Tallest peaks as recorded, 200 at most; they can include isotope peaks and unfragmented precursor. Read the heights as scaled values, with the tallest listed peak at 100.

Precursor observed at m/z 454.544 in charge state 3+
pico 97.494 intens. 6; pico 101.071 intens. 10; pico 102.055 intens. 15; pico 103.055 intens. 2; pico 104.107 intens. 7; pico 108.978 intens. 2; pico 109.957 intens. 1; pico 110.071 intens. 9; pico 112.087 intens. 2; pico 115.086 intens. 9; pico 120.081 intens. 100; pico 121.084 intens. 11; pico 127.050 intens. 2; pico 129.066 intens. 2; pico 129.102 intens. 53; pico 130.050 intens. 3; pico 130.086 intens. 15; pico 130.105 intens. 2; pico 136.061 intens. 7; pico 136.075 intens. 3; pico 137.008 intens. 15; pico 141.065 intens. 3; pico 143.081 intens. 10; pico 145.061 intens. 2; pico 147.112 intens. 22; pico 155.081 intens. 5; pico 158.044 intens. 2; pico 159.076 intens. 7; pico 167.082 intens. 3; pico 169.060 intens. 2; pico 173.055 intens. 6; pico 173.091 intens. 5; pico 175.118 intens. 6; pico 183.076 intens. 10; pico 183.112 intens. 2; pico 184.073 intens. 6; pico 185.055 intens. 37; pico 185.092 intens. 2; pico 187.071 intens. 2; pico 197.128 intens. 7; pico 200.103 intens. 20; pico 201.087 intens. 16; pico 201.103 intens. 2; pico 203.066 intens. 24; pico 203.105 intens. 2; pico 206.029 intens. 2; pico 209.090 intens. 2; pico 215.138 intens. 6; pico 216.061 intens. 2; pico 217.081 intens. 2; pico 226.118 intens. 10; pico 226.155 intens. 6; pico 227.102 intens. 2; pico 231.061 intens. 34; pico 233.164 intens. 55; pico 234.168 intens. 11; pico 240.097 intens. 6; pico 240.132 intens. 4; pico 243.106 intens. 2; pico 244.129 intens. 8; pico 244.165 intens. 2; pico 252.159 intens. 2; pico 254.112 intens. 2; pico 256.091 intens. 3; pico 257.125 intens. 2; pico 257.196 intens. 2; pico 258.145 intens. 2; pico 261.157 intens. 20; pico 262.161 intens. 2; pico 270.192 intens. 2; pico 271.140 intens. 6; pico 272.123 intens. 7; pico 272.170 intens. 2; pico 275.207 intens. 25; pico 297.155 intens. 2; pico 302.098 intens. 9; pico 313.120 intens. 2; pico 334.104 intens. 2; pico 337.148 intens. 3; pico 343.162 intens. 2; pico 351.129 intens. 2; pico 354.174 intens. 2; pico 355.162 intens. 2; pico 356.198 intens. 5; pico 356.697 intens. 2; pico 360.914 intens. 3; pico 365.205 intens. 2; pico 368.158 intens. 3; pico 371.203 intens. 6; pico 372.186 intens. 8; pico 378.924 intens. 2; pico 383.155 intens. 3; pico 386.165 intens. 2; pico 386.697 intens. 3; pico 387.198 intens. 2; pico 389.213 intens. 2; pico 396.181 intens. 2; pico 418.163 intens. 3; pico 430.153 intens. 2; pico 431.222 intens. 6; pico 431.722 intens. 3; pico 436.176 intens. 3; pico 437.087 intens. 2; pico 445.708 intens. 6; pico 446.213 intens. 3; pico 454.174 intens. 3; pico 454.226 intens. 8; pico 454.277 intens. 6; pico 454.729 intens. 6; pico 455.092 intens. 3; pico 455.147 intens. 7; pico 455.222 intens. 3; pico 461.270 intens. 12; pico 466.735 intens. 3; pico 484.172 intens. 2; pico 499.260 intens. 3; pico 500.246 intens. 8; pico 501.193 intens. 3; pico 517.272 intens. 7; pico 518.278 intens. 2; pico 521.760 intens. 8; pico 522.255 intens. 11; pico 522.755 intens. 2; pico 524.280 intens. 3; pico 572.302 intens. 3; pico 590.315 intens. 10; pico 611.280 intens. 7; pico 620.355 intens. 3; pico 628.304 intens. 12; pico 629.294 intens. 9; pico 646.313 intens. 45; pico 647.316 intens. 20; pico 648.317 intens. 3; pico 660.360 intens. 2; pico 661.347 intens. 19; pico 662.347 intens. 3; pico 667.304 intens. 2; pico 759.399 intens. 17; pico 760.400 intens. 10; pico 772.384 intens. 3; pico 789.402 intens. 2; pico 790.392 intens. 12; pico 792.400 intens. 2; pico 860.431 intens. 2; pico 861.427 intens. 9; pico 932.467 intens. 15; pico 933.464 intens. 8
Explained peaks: y1-H2O (129.102) | b2 (231.061) | y2 (275.207) | a2 (203.066) | y1 (147.112) | y6 (661.347) | y9 (932.467) | Imm-E (102.055) | y1-NH3 (130.086) | y7 (790.392) | y4 (461.270) | y10-NH3++ (522.255) | Imm-Q (101.071) | y5 (590.315) | y8 (861.427) | b3 (302.098) | y10-H2O++ (521.760) | y9 isotope (933.464) | AAE internal (272.123) | y8++ (431.222) | AQA internal (271.140) | y9++ (466.735) | b5 (501.193) | y7-H2O (772.384) | y8++ isotope (431.722) | y5-H2O (572.302) | y6 isotope (662.347) | y7-H2O++ (386.697) | AAE-H2O internal (254.112) | DAQA internal (386.165) | y10-NH3++ isotope (522.755) | y1-H2O isotope (130.105) | AAEA internal (343.162) | b4 (430.153) | b5-NH3 (484.172) | y2-H2O (257.196) | y7-H2O++ isotope (387.198)
First choice: DDAQAAEAEAN(+0.98)KK
Estimated probability: 98%
Modifications: deamidation on N11
Chemical formula: C54H88N16O25
Measured neutral mass: 1360.610 Da
Stretches of unproven order: A10-N11

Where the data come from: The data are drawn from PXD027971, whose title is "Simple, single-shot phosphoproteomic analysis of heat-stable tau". The study covers Macaca mulatta and Rattus norvegicus. Heat-stable (boiled, high salt, beta-mercaptoethanol) brain lysate; DTT or TCEP reduction, iodoacetamide alkylation, trypsin digestion, C18 desalting; total or TiO2-enriched phosphopeptides; nanoAcquity C18 140 min gradient, Q Exactive Plus, top-20 DDA HCD. Recorded for this sample: material: dorsolateral prefrontal cortex; time: 19.5 years of age; age group: aged, low tau phosphorylation; extract: heat-stable fraction, TiO2 phosphopeptide enrichment. Protease used: trypsin.